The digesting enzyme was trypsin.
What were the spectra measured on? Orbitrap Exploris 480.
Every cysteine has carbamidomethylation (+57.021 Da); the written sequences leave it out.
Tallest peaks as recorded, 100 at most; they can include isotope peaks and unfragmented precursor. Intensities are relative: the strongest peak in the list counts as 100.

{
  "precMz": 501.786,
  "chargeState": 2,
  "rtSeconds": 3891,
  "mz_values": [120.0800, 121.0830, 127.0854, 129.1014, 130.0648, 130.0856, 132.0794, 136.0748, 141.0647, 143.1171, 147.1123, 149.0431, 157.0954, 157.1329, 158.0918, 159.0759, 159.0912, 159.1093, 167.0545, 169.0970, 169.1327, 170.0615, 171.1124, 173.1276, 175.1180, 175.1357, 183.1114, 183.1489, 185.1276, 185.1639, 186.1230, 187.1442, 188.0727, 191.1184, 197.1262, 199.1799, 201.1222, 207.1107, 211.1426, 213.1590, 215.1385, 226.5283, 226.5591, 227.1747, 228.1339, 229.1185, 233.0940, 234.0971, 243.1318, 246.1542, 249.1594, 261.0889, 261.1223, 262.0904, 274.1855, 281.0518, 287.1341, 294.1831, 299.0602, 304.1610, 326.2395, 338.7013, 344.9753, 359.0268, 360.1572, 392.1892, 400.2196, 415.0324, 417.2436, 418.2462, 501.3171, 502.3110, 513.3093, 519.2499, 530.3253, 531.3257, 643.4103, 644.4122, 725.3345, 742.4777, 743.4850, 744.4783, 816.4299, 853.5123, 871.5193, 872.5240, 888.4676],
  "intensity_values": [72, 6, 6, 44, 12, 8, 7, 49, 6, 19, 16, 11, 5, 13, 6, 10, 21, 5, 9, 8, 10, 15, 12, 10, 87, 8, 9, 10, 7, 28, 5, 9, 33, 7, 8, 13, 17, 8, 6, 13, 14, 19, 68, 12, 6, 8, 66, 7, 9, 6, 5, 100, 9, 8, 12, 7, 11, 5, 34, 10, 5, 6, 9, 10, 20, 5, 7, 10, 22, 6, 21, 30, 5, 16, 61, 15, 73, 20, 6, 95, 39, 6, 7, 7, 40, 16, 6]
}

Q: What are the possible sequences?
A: MEVILLER - high, 99%

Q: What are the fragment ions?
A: 158.09 y1-NH3; 175.12 y1; 185.16 internal-VI-CO; 199.18 internal-IL-CO; 201.12 internal-EV-CO; 213.16 internal-VI; 215.14 internal-LE-CO; 227.17 internal-IL; 229.12 internal-EV; 233.09 a2; 234.10 a2 isotope; 243.13 internal-LE; 261.09 b2; 262.09 b2 isotope; 287.13 y2-NH3; 304.16 y2; 326.24 internal-VIL; 360.16 b3; 400.22 y3-NH3; 417.24 y3; 418.25 y3 isotope; 530.33 y4; 531.33 y4 isotope; 643.41 y5; 644.41 y5 isotope; 742.48 y6; 743.49 y6 isotope; 853.51 y7-H2O; 871.52 y7; 872.52 y7 isotope

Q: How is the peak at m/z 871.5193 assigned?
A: The peak at m/z 871.5193 is the ion y7, which here means the last 7 residues (EVILLER), charge 1+.

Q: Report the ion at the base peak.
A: m/z 261.0889 corresponds to b2, i.e. the first 2 residues (ME), charge 1+.